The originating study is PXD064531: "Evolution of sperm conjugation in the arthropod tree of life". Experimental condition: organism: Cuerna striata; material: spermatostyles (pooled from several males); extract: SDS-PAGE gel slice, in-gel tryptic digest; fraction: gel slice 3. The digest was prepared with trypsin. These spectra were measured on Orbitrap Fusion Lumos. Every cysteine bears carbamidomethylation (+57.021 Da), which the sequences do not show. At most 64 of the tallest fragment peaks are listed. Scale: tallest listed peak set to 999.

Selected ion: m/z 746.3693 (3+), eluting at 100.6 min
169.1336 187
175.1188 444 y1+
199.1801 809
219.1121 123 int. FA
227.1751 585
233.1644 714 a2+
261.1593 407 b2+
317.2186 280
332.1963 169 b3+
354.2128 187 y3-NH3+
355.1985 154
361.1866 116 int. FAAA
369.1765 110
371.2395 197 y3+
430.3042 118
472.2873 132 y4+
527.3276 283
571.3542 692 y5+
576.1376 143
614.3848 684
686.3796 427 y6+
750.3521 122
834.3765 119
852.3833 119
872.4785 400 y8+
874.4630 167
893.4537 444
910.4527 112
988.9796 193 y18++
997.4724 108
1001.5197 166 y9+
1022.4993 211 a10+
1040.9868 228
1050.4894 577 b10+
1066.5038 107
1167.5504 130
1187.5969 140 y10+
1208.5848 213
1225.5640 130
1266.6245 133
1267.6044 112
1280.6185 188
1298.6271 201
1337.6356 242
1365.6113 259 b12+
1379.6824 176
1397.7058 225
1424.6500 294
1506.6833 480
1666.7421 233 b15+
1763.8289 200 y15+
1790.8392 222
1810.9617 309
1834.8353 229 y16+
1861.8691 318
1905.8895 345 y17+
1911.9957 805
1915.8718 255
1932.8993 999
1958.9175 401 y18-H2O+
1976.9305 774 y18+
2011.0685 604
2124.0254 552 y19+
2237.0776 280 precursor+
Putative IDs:
1) IFAAANVPVEWESVDVTPVR with a calcium ion in place of two protons (+37.947 Da); the site is not settled: 90%
From protein: isocitrate dehydrogenase (NAD(+)) (g.35373, A0A1B6EX06); Residues: 59-78; Neutral mass: 2236.086 Da